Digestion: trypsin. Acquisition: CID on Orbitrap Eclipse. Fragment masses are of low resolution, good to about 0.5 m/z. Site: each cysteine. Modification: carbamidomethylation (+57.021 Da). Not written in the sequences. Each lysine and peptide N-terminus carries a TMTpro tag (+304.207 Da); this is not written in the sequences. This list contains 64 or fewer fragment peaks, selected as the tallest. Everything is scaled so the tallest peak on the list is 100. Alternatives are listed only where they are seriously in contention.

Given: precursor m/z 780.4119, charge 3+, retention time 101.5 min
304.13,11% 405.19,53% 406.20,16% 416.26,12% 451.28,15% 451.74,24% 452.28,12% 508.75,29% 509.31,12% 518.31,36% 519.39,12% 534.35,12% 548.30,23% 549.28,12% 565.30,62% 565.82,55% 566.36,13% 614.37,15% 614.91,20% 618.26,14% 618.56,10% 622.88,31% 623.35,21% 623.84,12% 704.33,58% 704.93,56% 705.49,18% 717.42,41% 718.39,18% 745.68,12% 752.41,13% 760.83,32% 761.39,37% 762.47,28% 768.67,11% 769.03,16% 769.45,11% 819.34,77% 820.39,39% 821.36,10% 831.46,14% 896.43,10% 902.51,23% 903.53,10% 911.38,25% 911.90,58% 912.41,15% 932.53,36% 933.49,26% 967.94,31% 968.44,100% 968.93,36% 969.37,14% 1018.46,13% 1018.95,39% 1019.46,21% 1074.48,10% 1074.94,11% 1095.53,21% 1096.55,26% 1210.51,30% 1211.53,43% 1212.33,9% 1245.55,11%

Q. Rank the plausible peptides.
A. VDVVNANLDYLDWITER, almost certain, 99%

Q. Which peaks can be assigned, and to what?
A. 304.13 = y(2); 405.19 = y(3); 406.20 = y(3)+i; 518.31 = y(4); 519.39 = y(4)+i; 548.30 = y(8)^2; 565.30 = b(8)^2; 618.26 = b(3); 622.88 = b(9)^2; 704.33 = y(5); 717.42 = b(4); 718.39 = b(4)+i; 761.39 = b(11)^2; 819.34 = y(6); 820.39 = y(6)+i; 831.46 = b(5); 902.51 = b(6); 903.53 = b(6)+i; 911.90 = b(13)^2; 932.53 = y(7); 933.49 = y(7)+i; 967.94 = b(14)^2; 968.44 = y(16)^2; 1018.95 = b(15)^2; 1095.53 = y(8); 1210.51 = y(9)

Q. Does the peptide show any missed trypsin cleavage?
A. No, none.

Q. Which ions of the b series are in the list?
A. b3, b4, b5, b6, b8, b9, b11, b13, b14 and b15.

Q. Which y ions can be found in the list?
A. y2, y3, y4, y5, y6, y7, y8, y9 and y16.